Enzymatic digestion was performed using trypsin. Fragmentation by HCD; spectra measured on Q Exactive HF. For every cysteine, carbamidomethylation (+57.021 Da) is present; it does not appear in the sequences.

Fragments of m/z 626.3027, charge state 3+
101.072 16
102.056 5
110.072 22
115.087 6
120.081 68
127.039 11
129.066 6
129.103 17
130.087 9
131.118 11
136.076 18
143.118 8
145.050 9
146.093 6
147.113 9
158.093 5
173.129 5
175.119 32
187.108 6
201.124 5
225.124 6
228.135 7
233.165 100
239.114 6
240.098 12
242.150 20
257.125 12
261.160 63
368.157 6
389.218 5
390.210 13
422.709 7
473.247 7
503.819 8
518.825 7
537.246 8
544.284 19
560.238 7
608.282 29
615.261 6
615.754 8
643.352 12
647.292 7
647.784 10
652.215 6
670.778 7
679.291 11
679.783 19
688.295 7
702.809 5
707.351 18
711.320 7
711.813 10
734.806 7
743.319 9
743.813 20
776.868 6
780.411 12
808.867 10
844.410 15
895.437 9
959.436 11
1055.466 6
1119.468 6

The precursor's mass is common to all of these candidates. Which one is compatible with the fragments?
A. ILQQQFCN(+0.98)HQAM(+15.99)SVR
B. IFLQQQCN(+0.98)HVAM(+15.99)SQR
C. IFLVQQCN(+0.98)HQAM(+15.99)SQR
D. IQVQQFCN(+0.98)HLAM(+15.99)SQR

Pick B, IFLQQQCN(+0.98)HVAM(+15.99)SQR. Series b and y, matched ions: 7 for A, 13 for B, 6 for C and 5 for D.

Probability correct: 0.99
Assignments:
101.072	immonium Q
110.072	immonium H
120.081	immonium F
158.093	y1-NH3
175.119	y1
233.165	a2
242.150	int. LQ
257.125	int. QQ
261.160	b2
389.218	int. FLQ
390.210	y3
422.709	y7^2
473.247	y4-CH4SO
537.246	y4
544.284	y5-CH4SO
560.238	y9^2
608.282	y5
615.261	y10-H2O^2
615.754	y10-NH3^2
643.352	y6-CH4SO
679.291	y11-H2O^2
679.783	y11-NH3^2
688.295	y11^2
707.351	y6
743.319	y12-H2O^2
743.813	y12-NH3^2
776.868	y13-CH4SO^2
780.411	y7-CH4SO
808.867	y13^2
844.410	y7
895.437	y8-CH4SO
959.436	y8
1055.466	y9-CH4SO
1119.468	y9